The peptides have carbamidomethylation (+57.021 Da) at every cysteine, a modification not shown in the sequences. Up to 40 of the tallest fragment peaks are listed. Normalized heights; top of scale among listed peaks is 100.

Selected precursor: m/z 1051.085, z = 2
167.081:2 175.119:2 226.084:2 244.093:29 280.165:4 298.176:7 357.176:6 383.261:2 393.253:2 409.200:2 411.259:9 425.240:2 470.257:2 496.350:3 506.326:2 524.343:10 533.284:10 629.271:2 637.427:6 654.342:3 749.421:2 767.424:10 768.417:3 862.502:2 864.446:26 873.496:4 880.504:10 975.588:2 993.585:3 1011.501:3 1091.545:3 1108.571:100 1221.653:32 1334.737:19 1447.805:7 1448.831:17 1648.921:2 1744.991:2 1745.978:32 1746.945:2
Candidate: DQLPSLLLLPFPPHPFNR
How sure: 0.99
Mods: none
Calculated mass: 2100.1520 Da
Share of listed intensity explained: 81%
Bond coverage: 10 of 17
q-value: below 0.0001
Source protein: Pantetheine-phosphate adenylyltransferase family protein (SMACR_07437, A0A8S8ZP80)
Taxon: Sordaria macrospora
Neutral mass: 2100.155 Da
Order not fixed by the main ion series: D1-Q2, P4-L6, P12-H14, P15-N17
Peak assignments:
| m/z | ion |
|---|---|
| 175.12 | y1+ |
| 226.08 | b2-H2O+ |
| 244.09 | b2+ |
| 280.17 | internal LPS-H2O |
| 298.18 | internal LPS |
| 357.18 | b3+ |
| 411.26 | internal LPSL |
| 524.34 | internal PSLLL |
| 533.28 | y4+ |
| 637.43 | internal PSLLLL |
| 654.34 | b6+ |
| 749.42 | b7-H2O+ |
| 767.42 | b7+ |
| 862.50 | b8-H2O+ |
| 864.45 | y7+ |
| 880.50 | b8+ |
| 975.59 | b9-H2O+ |
| 993.59 | b9+ |
| 1011.50 | y8+ |
| 1091.55 | y9-NH3+ |
| 1108.57 | y9+ |
| 1221.65 | y10+ |
| 1334.74 | y11+ |
| 1447.81 | y12+ |
| 1648.92 | b15-NH3+ |
| 1744.99 | y15+ |

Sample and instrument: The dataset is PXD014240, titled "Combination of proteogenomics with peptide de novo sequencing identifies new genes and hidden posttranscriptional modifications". Taxonomy: Sordaria macrospora. Recorded for this sample: strain: R19027 (wild type); genotype: wild type; genome: PRJNA391581; material: mycelium; time: 7 days; medium: BMM liquid medium; method: trypsin digestion, pH 8. Enzyme used for proteolysis: trypsin.